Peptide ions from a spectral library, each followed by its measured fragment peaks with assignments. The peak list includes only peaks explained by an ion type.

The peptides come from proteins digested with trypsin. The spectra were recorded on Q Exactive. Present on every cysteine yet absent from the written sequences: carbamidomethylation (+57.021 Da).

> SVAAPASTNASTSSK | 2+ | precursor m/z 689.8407
115.0868 1 AA-CO internal
129.1022 2 y1-H2O
143.0816 1 AA internal
147.1128 2 y1
159.1127 39 a2
169.0970 12 b2-H2O
187.1076 48 b2
234.1447 2 y2
240.1336 6 b3-H2O
256.1283 4 PAS internal
258.1446 75 b3
301.1866 3 a4
311.1710 2 b4-H2O
321.1758 3 y3
327.1657 2 APAS internal
329.1818 7 b4
422.2246 5 y4
471.2204 2 PASTN internal
509.2563 10 y5
542.2560 3 PASTNA internal
561.2726 3 y12++
580.2933 7 y6
694.3359 6 y7
795.3849 7 y8
864.4062 2 y9-H2O
882.4147 22 y9
936.4302 1 y10-NH3
953.4545 17 y10
1032.4940 13 y11-H2O
1050.5052 100 y11
1121.5419 5 y12
1192.5850 8 y13
Chance of being right: 0.90

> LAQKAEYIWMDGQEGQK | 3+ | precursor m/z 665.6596
147.1127 13 y1
157.1335 7 a2
159.0916 100 immonium W
257.1599 7 y2-H2O
258.1428 5 y2-NH3
285.1924 5 a3
313.1865 5 b3
332.1926 23 y3
364.1506 7 AEY internal
443.2244 8 y4-H2O
461.2347 17 y4
494.3094 5 b5-H2O
512.3198 8 b5
623.3516 24 b6-H2O
641.3565 12 b6
646.3149 53 y6
744.3192 8 y7-NH3
761.3414 97 y7
804.4243 38 b7
874.3697 8 y8-H2O
892.3816 74 y8
899.4978 5 b8-H2O
917.5088 49 b8
1078.4612 50 y9
1103.5953 6 b9
Chance of being right: 0.99

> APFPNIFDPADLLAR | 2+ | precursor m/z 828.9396
120.0806 20 immonium F
141.1014 18 a2
158.0926 2 y1-NH3
169.0964 20 b2
175.1192 8 y1
184.1082 4 PN-CO internal
212.1030 29 PN internal
217.1334 5 PF-CO internal
245.1282 5 PF internal
246.1562 2 y2
284.1251 1 DPA internal
298.1557 5 b3-H2O
316.1660 6 b3
325.1865 14 PNI internal
359.1708 3 FPN internal
397.2091 3 PADL internal
472.2561 3 FPNI internal
472.3246 15 y4
587.2822 5 PNIFD internal
640.3448 2 b6
744.8945 2 y13++
755.4406 100 y7
870.4683 20 y8
1017.5372 36 y9
1130.6216 12 y10
1244.6648 11 y11
1341.7175 42 y12
1488.7869 13 y13
Chance of being right: 0.99

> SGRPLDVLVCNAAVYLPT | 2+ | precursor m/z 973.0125
136.0758 20 immonium Y
171.1129 4 AV internal
183.1489 7 PL-CO internal
199.1078 8 y2-H2O
211.1445 5 PL internal
217.1189 93 y2
242.1495 5 AAV internal
263.1384 4 VY internal
275.0812 6 CN internal
326.1712 5 PLD internal
330.2026 7 y3
346.1179 13 CNA internal
417.1568 7 CNAA internal
469.2766 5 b9++
626.3257 18 b6
633.3220 4 b12-NH3++
725.3961 9 b7
726.8820 4 b14++
838.4763 17 b8
909.5495 7 a9
937.5456 37 b9
1282.6555 100 b12
1336.6726 11 b13-NH3
1353.6948 72 b13
1424.7688 19 a14
1452.7621 32 b14
1587.8361 16 a15
1615.8239 27 b15
1700.9174 61 a16
1728.9155 43 b16
Chance of being right: 0.99

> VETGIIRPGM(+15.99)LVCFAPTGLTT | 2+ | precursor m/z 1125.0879
201.1235 5 a2
203.1025 5 y2-H2O
221.1122 8 y2
229.1185 6 b2
238.1184 20 PTG-H2O internal
254.1499 3 TGI-H2O internal
256.1289 23 PTG internal
272.1601 11 TGI internal
369.2129 29 PTGL internal
373.2086 9 y4-H2O
379.1433 10 CFA internal
470.2607 18 PTGLT internal
500.2719 4 b5
514.2711 4 PGM(+15.99)LV internal
571.3082 15 y6-H2O
589.3195 57 y6
641.8631 3 b12++
642.3500 3 y7-H2O
660.3552 12 y7
769.4565 35 b7
830.9309 5 b15++
958.4868 3 b18++
1048.5070 3 y10-H2O
1070.5677 4 b10
1155.6599 5 a11
1161.5894 4 y11-H2O
1183.6505 10 b11
1218.7209 9 b12-CH4SO
1254.7235 11 a12
1282.7209 29 b12
1378.7468 5 b13-CH4SO
1442.7485 16 b13
1525.8217 15 b14-CH4SO
1561.8167 19 a14
1572.8171 8 y15-CH4SO
1589.8190 26 b14
1596.8586 71 b15-CH4SO
1632.8606 45 a15
1636.8276 5 y15
1660.8553 100 b15
1749.9150 4 y16
1858.9576 4 b17
1915.9758 3 b18
2249.1626 5 prec
Chance of being right: 0.85
Competing matches: VETGIIRP(+15.99)GMLVCFAPTGLTT, 0.15